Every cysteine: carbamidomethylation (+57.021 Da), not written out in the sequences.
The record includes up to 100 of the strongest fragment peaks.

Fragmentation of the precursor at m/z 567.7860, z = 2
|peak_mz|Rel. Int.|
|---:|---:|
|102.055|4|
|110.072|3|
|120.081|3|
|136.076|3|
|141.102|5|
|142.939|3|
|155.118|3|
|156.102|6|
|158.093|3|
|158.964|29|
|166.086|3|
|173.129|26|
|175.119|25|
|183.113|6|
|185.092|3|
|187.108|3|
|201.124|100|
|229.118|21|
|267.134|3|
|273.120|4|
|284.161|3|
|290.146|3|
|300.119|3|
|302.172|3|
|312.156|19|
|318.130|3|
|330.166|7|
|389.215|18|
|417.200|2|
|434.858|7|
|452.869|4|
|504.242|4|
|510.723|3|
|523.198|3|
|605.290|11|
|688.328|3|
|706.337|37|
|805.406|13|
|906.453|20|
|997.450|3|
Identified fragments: y1 (175.119), y2 (290.146), y3 (389.215), y4 (504.242), y5 (605.290), y6 (706.337), y7 (805.406), y8 (906.453), b2 (229.118), b3 (330.166), y1-NH3 (158.093), y2-NH3 (273.120), y6-H2O (688.328), b3-H2O (312.156), a2 (201.124), a3 (302.172), int. TTD-H2O (300.119), int. TTD (318.130), int. VTTD (417.200)
Proposed sequence: DITVTTDVDR (99%)
Chemical formula: C46H79N13O20
Precursor error: +0.9 ppm
Explained intensity: 71%
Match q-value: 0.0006
Protein match: Beta-glucuronidase (Gusb, P06760)
Taxon: Rattus norvegicus
Observed mass: 1133.557 Da
Peptide ends: one end was not made by the enzyme
Order not shown by the fragments: D1-I2

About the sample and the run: Sample source (organism): Rattus norvegicus. Scent marks, urine or clitoral gland extracts diluted in 25 mM ammonium bicarbonate, in-solution trypsin digestion; nanoLC C18 (50 cm) 3-40% acetonitrile gradient, Q Exactive or Q Exactive HF, DDA top-10 HCD, label-free quantification. Conditions of this sample: method: nanoLC-MS/MS, data-dependent acquisition, label-free. Proteins were digested with trypsin.